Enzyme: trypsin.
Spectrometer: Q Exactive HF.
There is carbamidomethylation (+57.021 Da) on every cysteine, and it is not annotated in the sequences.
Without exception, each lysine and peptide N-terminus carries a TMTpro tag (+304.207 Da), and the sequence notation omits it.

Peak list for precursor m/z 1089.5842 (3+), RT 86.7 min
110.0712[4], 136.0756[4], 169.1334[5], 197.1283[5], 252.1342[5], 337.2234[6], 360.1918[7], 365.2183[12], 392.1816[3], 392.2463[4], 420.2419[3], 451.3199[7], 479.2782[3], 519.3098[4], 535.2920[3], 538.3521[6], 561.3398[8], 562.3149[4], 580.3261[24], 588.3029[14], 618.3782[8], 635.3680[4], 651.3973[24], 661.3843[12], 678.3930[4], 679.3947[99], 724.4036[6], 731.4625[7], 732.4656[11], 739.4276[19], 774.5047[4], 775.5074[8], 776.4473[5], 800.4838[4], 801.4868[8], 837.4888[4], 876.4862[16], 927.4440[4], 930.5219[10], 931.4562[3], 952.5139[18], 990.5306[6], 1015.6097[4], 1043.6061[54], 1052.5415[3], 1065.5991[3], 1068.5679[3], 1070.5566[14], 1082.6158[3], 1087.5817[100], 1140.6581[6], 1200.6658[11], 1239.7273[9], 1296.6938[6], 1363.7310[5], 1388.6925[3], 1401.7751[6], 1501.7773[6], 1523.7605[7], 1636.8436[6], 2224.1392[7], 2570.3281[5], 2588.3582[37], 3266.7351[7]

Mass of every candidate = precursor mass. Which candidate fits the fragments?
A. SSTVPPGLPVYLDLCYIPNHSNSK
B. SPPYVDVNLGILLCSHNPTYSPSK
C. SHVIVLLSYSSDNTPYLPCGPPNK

Choose A, SSTVPPGLPVYLDLCYIPNHSNSK. The b and y ions that match come to 21 for A, 3 for B and 2 for C.

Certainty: firm
Assignments:
110.0712: Imm-H
136.0756: Imm-Y
169.1334: internal VP-CO
197.1283: internal VP
252.1342: internal PPG
360.1918: internal PVY
365.2183: internal PPGL
392.1816: internal YLD
392.2463: b1
451.3199: y1
479.2782: b2
535.2920: y7-H2O²⁺
538.3521: y2
561.3398: internal PPGLPV
562.3149: b3-H2O
580.3261: b3
588.3029: internal PVYLD
635.3680: y3-NH3
651.3973: a4
661.3843: b4-H2O
679.3947: b4
739.4276: y4
776.4473: b5
876.4862: y5
930.5219: b7
990.5306: y6
1015.6097: a8
1043.6061: b8
1070.5566: y7-NH3
1087.5817: y7
1140.6581: b9
1200.6658: y8
1239.7273: b10
1363.7310: y9
1523.7605: y10
1636.8436: y11
2224.1392: y16
2570.3281: y20-H2O
2588.3582: y20
3266.7351: precursor